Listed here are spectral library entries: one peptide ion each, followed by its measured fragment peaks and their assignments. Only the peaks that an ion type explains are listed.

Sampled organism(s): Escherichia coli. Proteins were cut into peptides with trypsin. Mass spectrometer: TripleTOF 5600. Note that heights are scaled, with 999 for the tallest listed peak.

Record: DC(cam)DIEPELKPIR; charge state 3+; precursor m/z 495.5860
* 852.532  999 y7
* 605.351  939 y10++
* 426.774  637 y7++
* 385.259  602 y3
* 276.065  400 b2
* 626.436  356 y5
* 391.091  310 b3
* 547.830  188 y9++
* 248.074  165 a2
* 491.291  154 y8++
* 229.119  143 int DI
* 981.560  122 y8
* 513.344  111 y4
* 340.188  80 int IEP
* 368.232  77 y3-NH3
* 482.276  77 y8-H2O++
* 457.247  66 y11+++
* 468.285  66 int PELK
* 755.463  66 y6
* 86.096  55 immonium L/I
* 288.206  55 y2
* 963.548  47 y8-H2O
* 633.223  44 b5
* 504.181  39 b4
* 738.437  39 y6-NH3
* 1191.669  36 y10-H2O
P(correct): 0.99